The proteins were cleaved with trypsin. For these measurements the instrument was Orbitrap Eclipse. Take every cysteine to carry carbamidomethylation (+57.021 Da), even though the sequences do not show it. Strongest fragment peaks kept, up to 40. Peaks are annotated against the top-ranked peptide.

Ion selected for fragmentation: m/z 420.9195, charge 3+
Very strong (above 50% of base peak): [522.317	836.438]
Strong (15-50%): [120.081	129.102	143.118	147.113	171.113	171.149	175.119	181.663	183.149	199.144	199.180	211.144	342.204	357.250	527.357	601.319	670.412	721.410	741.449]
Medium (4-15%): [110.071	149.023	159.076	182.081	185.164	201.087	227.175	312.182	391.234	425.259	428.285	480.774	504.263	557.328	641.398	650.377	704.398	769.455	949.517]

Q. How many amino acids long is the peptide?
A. Its length is 11 residues.

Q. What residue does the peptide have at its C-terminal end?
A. Arginine (R).

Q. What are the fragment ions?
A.
522.317 → y4
836.438 → y7
171.149 → a2
175.119 → y1
721.410 → y6
199.180 → int LL-CO
342.204 → int LLD
199.144 → b2
211.144 → int PI
183.149 → int PI-CO
650.377 → y5
312.182 → y2
949.517 → y8
110.071 → H immonium
425.259 → y3
227.175 → int LL

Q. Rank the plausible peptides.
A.
- VVLLDAQPIHR [very strong]